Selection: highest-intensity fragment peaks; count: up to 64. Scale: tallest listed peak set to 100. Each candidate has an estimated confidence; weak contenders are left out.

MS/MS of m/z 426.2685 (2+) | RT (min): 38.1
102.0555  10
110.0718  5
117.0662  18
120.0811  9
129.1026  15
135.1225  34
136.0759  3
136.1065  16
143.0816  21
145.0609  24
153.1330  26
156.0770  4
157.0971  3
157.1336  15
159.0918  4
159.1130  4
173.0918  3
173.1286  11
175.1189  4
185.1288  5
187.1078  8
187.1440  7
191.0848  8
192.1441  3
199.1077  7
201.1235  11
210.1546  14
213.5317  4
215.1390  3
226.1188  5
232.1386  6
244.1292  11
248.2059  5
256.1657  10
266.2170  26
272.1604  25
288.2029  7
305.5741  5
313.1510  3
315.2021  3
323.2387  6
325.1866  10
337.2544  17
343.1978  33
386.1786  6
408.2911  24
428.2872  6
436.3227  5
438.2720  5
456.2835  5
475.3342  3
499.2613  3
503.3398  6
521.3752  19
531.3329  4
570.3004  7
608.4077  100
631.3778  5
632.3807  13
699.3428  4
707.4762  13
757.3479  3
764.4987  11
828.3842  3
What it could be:
- SGVSLAALK(+6.02), secure, 99%
Formula: C31[13C]6H68N10O12
Theoretical neutral mass: 850.5219 Da
Error: +0.6 ppm
Intensity explained: 72%
Backbone bonds with an ion: 8 of 8
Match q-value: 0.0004
Annotated peaks:
117.0662 → a2
129.1026 → int(GV-CO)
135.1225 → y1-H2O
136.1065 → y1-NH3
143.0816 → int(AA)
145.0609 → b2
153.1330 → y1
157.0971 → int(GV)
157.1336 → int(LA-CO)
159.1130 → int(VS-CO)
173.1286 → int(SL-CO)
185.1288 → int(LA)
187.1078 → int(VS)
201.1235 → int(SL)
226.1188 → b3-H2O
244.1292 → b3
248.2059 → y2-H2O
256.1657 → int(LAA)
266.2170 → y2
272.1604 → int(SLA)
313.1510 → b4-H2O
337.2544 → y3
343.1978 → int(SLAA)
408.2911 → y4
521.3752 → y5
608.4077 → y6
707.4762 → y7
764.4987 → y8

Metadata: Sampled organism(s): Mus musculus. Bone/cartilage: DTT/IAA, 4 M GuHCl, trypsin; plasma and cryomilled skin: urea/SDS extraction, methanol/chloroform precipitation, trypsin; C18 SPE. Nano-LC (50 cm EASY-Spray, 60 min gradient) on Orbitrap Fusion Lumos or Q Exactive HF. Recorded for this sample: treatment: pulsed SILAC heavy lysine diet. Cleavage enzyme: trypsin. How were the ions fragmented? By HCD.